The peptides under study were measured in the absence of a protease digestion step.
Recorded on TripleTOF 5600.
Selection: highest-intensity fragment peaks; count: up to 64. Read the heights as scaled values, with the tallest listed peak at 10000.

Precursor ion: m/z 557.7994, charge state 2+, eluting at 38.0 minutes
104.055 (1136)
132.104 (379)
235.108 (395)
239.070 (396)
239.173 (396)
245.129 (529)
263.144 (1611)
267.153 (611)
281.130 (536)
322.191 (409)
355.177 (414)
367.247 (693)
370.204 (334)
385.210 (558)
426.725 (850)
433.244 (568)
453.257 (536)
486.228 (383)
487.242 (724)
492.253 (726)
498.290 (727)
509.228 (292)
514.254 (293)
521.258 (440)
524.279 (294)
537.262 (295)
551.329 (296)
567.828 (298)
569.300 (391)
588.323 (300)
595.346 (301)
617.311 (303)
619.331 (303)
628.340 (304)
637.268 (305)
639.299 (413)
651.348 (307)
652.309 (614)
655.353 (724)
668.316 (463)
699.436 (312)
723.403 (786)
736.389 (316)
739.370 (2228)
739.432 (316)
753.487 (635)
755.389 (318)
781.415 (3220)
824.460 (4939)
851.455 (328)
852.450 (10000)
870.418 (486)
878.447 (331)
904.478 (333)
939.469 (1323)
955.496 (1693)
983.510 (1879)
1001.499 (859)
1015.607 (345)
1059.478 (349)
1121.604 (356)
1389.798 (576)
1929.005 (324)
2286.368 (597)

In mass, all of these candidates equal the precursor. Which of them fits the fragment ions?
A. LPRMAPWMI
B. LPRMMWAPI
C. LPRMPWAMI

LPRMPWAMI, listed as C.

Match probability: 99%
Peaks accounted for: 104.055 immonium M | 132.104 y1 | 245.129 y2-H2O | 263.144 y2 | 355.177 int PWA | 367.247 b3 | 385.210 int PRM | 426.725 b7++ | 492.253 b8++ | 498.290 b4 | 595.346 b5 | 617.311 y5 | 739.370 int PRMPWA | 781.415 b6 | 824.460 a7 | 852.450 b7 | 904.478 y7 | 955.496 a8 | 983.510 b8 | 1001.499 y8